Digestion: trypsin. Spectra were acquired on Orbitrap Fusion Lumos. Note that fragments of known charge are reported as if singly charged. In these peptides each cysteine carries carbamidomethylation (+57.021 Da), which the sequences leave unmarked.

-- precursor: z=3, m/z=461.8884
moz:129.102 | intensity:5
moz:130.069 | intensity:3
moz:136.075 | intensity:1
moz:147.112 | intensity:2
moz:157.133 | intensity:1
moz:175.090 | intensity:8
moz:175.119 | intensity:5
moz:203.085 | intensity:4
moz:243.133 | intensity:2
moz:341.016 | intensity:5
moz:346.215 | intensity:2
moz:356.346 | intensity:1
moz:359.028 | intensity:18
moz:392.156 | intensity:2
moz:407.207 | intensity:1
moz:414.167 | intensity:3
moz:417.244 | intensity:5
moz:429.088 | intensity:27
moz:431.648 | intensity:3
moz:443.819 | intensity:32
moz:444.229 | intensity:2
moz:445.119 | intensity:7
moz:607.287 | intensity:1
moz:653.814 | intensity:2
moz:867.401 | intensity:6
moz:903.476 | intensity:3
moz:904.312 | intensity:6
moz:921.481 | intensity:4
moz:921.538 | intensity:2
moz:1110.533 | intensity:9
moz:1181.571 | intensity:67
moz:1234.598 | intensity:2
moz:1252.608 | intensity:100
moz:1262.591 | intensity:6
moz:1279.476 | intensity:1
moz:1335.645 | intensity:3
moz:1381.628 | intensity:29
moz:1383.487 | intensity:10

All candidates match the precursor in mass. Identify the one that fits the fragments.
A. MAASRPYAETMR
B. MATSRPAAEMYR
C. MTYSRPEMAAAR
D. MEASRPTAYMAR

Choice A, MAASRPYAETMR. b and y ions matched: 8 for A, 4 for B, 2 for C and 2 for D.

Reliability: 99%
Ions assigned:
| m/z | ion |
|---|---|
| 1252.608 | y11 |
| 1181.571 | y10 |
| 1110.533 | y9 |
| 175.090 | a2 |
| 867.401 | y7 |
| 175.119 | y1 |
| 203.085 | b2 |
| 1234.598 | y11-H2O |
| 136.075 | imm(Y) |
| 407.207 | y3 |
| 607.287 | y5 |